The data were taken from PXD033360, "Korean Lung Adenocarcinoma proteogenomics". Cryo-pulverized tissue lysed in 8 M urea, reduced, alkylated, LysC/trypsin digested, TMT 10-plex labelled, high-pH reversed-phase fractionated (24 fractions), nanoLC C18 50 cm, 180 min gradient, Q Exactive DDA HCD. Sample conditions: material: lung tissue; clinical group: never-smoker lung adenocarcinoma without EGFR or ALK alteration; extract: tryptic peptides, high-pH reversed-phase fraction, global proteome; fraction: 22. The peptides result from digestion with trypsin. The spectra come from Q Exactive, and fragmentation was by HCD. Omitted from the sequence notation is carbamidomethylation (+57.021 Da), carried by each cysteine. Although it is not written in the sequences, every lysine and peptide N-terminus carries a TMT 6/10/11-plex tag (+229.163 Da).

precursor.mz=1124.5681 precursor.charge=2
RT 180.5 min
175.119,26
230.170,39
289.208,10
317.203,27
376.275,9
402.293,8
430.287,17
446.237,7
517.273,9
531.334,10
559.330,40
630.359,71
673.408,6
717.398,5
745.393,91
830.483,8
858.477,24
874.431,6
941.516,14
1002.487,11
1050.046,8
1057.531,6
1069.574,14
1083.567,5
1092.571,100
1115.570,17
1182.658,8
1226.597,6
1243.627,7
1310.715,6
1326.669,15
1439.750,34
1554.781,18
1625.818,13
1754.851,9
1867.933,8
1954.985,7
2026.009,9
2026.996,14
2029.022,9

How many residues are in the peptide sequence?
Residues: 18.

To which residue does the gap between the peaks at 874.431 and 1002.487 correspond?
Spacing 128.056 -> glutamine (Q), residue mass 128.059.

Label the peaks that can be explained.
175.12: y(1)
446.24: y(4)
517.27: y(5)
874.43: y(8)
1002.49: y(9)
1115.57: y(10)
1243.63: y(11)
317.20: b(1)
430.29: b(2)
559.33: b(3)
745.39: b(5)
858.48: b(6)
1226.60: y(11)-NH3
1326.67: y(12)-CH4SO
1439.75: y(13)-CH4SO
1554.78: y(14)-CH4SO
1625.82: y(15)-CH4SO
1754.85: y(16)-CH4SO
1867.93: y(17)-CH4SO
941.52: b(7)-CH4SO
1069.57: b(8)-CH4SO
1182.66: b(9)-CH4SO
1310.72: b(10)-CH4SO
289.21: a(1)
402.29: a(2)
531.33: a(3)
717.40: a(5)
830.48: a(6)
1092.57: precursor-CH4SO^2+
230.17: intact tag

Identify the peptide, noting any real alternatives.
SLEADLM[+15.9949]QLQEDLAAAER
Reliability: 0.98

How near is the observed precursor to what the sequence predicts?
The expected m/z is 1124.5701, making the error -1.7 ppm.

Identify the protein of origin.
Myosin-11 (MYH11, P35749), residues 1684 to 1701.

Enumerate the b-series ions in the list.
b1, b2, b3, b5 and b6.

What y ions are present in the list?
y1, y4, y5, y8, y9, y10 and y11.